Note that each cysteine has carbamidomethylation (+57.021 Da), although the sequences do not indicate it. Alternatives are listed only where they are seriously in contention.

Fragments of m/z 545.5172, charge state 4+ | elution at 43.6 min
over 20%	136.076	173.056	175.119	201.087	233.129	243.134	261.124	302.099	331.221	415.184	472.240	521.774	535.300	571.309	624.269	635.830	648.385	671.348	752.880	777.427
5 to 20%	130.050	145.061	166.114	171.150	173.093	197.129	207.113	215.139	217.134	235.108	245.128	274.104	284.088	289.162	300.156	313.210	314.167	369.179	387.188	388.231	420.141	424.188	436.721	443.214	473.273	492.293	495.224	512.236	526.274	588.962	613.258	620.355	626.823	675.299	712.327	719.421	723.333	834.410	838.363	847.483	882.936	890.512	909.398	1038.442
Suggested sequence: DGEIPYYAEVVATNNPDRR - 99%
Calculated monoisotopic mass: 2178.0342 Da; Precursor error: +2.5 ppm; Share of listed intensity explained: 80%; Bond coverage: 13 of 18
Peak annotations:
m/z 136.076: immonium Y
m/z 145.061: a2
m/z 166.114: y2^2
m/z 173.056: b2
m/z 173.093: internal AT
m/z 175.119: y1
m/z 201.087: internal AE
m/z 207.113: internal YA-CO
m/z 215.139: internal EI-CO
m/z 233.129: internal PY-CO
m/z 235.108: internal YA
m/z 243.134: internal EI
m/z 261.124: internal PY
m/z 274.104: a3
m/z 284.088: b3-H2O
m/z 300.156: internal GEI
m/z 302.099: b3
m/z 313.210: y2-H2O
m/z 331.221: y2
m/z 387.188: a4
m/z 415.184: b4
m/z 424.188: internal PYY
m/z 436.721: y7^2
m/z 472.240: y8^2
m/z 495.224: internal PYYA
m/z 512.236: b5
m/z 521.774: y9^2
m/z 526.274: y4-NH3
m/z 571.309: y10^2
m/z 588.962: y15^3
m/z 624.269: internal PYYAE
m/z 626.823: y11-H2O^2
m/z 635.830: y11^2
m/z 671.348: y12^2
m/z 675.299: b6
m/z 723.333: internal PYYAEV
m/z 752.880: y13^2
m/z 834.410: y14^2
m/z 838.363: b7
m/z 882.936: y15^2
m/z 909.398: b8
m/z 1038.442: b9

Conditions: The analysed material came from Homo sapiens. Proteins were digested with trypsin. Fragmented using HCD.